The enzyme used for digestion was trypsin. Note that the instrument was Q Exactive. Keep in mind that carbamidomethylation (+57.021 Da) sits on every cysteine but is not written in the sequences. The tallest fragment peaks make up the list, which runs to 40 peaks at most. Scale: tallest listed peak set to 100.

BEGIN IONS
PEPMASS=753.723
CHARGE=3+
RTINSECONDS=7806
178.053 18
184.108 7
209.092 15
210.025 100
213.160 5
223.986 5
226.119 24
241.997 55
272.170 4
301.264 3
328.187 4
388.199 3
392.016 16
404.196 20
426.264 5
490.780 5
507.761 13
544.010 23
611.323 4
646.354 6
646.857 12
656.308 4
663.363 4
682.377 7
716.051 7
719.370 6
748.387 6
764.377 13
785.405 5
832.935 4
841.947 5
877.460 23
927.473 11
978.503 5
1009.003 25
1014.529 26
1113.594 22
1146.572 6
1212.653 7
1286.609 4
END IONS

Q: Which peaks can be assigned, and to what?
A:
  1014.53 y8
  1009.00 y17 2+
  226.12 b2-NH3
  877.46 y7
  1113.59 y9
  404.20 y3
  764.38 y6
  507.76 y8 2+
  927.47 y16 2+
  1212.65 y10
  1146.57 b10
  748.39 b13 2+
  213.16 LV internal
  841.95 y14 2+
  785.41 y13 2+
  663.36 y11 2+
  832.94 y14-H2O 2+
  328.19 DLV internal
  388.20 b3-H2O

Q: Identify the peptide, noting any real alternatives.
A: NKYGNIEDLVVHLNFVCPK [very high, 99%]

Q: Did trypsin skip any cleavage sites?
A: The count is 1, after K2.

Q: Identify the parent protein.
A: Alkyldihydroxyacetonephosphate synthase (ads-1, O45218), residues 253 to 271.

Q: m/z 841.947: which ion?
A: m/z 841.947, ion y14 2+, the last 14 residues (IEDLVVHLNFVCPK), charge 2+.